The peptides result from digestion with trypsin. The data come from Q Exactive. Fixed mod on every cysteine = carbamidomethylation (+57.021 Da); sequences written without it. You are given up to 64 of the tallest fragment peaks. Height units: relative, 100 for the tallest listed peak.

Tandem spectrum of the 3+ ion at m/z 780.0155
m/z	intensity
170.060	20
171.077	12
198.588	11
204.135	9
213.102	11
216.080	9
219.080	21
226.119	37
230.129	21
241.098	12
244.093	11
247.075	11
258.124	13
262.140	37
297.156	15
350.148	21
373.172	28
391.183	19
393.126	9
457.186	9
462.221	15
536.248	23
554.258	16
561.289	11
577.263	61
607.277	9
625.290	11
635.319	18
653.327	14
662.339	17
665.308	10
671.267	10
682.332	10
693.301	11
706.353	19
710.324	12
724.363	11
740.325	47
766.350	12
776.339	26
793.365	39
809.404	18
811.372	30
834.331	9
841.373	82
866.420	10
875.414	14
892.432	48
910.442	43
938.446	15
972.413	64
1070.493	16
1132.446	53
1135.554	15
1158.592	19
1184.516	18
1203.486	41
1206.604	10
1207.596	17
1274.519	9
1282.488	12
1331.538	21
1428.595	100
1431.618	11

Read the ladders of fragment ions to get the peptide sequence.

The precursor has m/z 780.0155 and charge 3+, which gives a neutral mass of 2337.025 Da.

The y series is read from the C-terminus and starts from water plus a proton (19.018):
y2 262.140: +243.122 = a gap that could be D + K, or R + S
y3 391.183: +129.043 = E
y4 577.263: +186.080 = W
y5 740.325: +163.062 = Y
y6 841.373: +101.048 = T
y7 972.413: +131.040 = M
y8 1132.446: +160.033 = C(+57.02)
y9 1203.486: +71.040 = A
y10 1274.519: +71.033 = A
y11 1331.538: +57.019 = G
y12 1428.595: +97.057 = P
Step from the last y ion to MH+: 909.44 = an open gap

Stepping through the b ions from the N-terminus, beginning from a proton (1.007):
b2 258.124: +257.117 = a gap that could be A + W, or E + Q
b(n) 710.324: +452.200 = an open gap
b(n) 811.372: +101.048 = T
b(n) 910.442: +99.070 = V
b(n) 1135.554: +225.112 = a gap that could be P + Q

These singly charged ions give only part of the sequence: <257.117><452.200>TVPGAACMTYWE<243.122>.

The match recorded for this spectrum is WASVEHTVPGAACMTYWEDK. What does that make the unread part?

WA accounts for the 257.117 gap (calc. 257.116).
SVEH accounts for the 452.200 gap (calc. 452.202).
DK accounts for the 243.122 gap (calc. 243.122).
Total: 2337.019 Da calculated, 2337.025 Da from the precursor.

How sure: confident
Peak assignments: 226.12 = int(PGA), 230.13 = a2, 258.12 = b2, 262.14 = y2, 297.16 = int(PGAA), 350.15 = int(YW), 373.17 = y3-H2O, 391.18 = y3, 393.13 = int(CMT), 457.19 = int(PGAAC), 577.26 = y4, 682.33 = a6, 710.32 = b6, 740.33 = y5, 793.37 = b7-H2O, 811.37 = b7, 841.37 = y6, 892.43 = b8-H2O, 910.44 = b8, 972.41 = y7, 1132.45 = y8, 1135.55 = b11, 1203.49 = y9, 1274.52 = y10, 1331.54 = y11, 1428.60 = y12
Probably co-isolated: DMQDMEFTVEEGK/2 at m/z 779.83, with 204.14 = y2, 247.08 = b2, 462.22 = y4, 561.29 = y5, 662.34 = y6, 809.40 = y7, 938.45 = y8, 1184.52 = y10